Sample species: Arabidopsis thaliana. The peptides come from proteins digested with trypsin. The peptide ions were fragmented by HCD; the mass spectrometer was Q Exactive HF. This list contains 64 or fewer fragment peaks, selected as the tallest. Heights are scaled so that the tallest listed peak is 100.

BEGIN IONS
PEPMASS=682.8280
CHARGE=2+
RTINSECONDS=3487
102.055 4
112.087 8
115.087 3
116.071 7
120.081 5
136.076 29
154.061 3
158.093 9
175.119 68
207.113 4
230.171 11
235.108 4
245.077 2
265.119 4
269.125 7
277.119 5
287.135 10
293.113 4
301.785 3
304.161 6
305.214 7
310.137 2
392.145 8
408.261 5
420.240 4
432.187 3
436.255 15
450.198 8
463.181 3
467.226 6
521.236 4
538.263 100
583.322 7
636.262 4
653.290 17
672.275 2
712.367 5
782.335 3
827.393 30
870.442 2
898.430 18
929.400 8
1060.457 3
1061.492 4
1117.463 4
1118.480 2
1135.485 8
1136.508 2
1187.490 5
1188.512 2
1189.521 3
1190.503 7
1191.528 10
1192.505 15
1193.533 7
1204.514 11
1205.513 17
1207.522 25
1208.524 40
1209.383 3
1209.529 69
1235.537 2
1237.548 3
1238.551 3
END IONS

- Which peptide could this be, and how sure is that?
  [TMTpro]-MFEDAYER, probability 99%

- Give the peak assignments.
  102.055 is immonium E | 112.087 is immonium R-17 | 120.081 is immonium F | 136.076 is immonium Y | 158.093 is y1-17 | 175.119 is y1 | 207.113 is internal AY-28 | 235.108 is internal AY | 245.077 is internal ED | 265.119 is internal YE-28 | 277.119 is internal FE | 287.135 is y2-17 | 293.113 is internal YE | 304.161 is y2 | 305.214 is whole tag | 392.145 is internal FED | 408.261 is a1 | 436.255 is b1 | 450.198 is y3-17 | 463.181 is internal FEDA | 467.226 is y3 | 521.236 is y4-17 | 538.263 is y4 | 583.322 is b2 | 636.262 is y5-17 | 653.290 is y5 | 712.367 is b3 | 782.335 is y6 | 827.393 is b4 | 870.442 is a5 | 898.430 is b5 | 929.400 is y7 | 1061.492 is b6

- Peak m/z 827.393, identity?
  The ion b4 gives the peak at m/z 827.393; it corresponds to the first 4 residues (MFED), charge 1+.

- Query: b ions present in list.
  b1, b2, b3, b4, b5 and b6.

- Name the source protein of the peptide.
  Small ribosomal subunit protein bS1c (RPS1, Q93VC7), residues 62 to 69 (not unique: other genes encoding it, 2).